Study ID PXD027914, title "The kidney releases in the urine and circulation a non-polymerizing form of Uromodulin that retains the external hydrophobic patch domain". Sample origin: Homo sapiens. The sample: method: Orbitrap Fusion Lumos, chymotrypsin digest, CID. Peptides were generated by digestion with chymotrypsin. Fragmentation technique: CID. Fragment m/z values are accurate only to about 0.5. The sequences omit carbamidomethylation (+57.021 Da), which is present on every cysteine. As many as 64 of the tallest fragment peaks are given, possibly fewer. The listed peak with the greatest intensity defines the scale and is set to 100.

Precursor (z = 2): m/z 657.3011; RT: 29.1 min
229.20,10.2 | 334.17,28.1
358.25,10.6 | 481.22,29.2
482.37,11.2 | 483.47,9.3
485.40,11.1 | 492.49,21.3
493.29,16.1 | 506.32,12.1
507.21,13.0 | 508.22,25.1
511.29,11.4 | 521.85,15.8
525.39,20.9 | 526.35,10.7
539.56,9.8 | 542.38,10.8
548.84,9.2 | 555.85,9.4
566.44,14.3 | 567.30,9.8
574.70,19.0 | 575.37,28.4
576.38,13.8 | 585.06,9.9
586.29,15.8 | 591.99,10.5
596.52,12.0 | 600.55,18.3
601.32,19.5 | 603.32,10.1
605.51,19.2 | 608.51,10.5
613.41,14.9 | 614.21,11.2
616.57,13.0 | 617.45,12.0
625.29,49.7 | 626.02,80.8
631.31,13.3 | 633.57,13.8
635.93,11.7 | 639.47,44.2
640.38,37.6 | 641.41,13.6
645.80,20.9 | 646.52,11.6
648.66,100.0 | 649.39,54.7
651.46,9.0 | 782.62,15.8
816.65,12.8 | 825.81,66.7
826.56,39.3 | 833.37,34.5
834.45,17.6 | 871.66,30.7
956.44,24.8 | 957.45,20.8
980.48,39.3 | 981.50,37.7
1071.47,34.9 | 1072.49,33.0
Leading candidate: NKDGFRDFPAM[+15.9949] [99%]
Chemical formula: C57H84N16O18S
Theoretical neutral mass: 1312.5870 Da
Precursor mass error: +0.5 ppm
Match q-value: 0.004
Protein match: Lysosomal alpha-glucosidase (GAA, P10253)
Taxon: Homo sapiens
Measured neutral mass: 1312.588 Da
Termini: one end was not made by the enzyme
What each peak is:
648.66  p-H2O 2+
980.48  b8
1071.47  y9
833.37  b7
481.22  y4
334.17  y3
956.44  y8
834.45  b7 13C
482.37  y4 13C
358.25  b3